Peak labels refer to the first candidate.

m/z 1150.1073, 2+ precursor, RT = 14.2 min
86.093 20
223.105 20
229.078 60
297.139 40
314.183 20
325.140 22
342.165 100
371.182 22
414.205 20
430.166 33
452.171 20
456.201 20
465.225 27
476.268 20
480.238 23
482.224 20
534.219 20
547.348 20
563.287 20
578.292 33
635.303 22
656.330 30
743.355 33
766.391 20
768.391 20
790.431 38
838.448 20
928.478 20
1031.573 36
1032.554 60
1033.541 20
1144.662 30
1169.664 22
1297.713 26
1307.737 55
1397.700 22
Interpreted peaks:
y5 547.35
y7 790.43
y10 1031.57
y11 1144.66
y12 1307.74
b10^2+ 578.29
a3 314.18
Proposed peptide: NNIASLELHYLGAIENSSLLK (confidence 90%)
Mods: none
Elemental formula: C102H167N27O33
Calculated mass: 2298.2220 Da
Error: -9.5 ppm
Explained intensity: 22%
Bonds covered: 5 of 20
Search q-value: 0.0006
Protein: Flagellum site-determining protein YlxH (ylxH, O25678)
Location: 217-237
Taxon: Helicobacter pylori
Measured neutral mass: 2298.200 Da
Residues the ladder does not order: N1-H9, G12-I14, E15-N16, S17-K21

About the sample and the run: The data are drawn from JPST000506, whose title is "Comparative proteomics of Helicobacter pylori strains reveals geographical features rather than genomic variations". The peptides result from digestion with trypsin.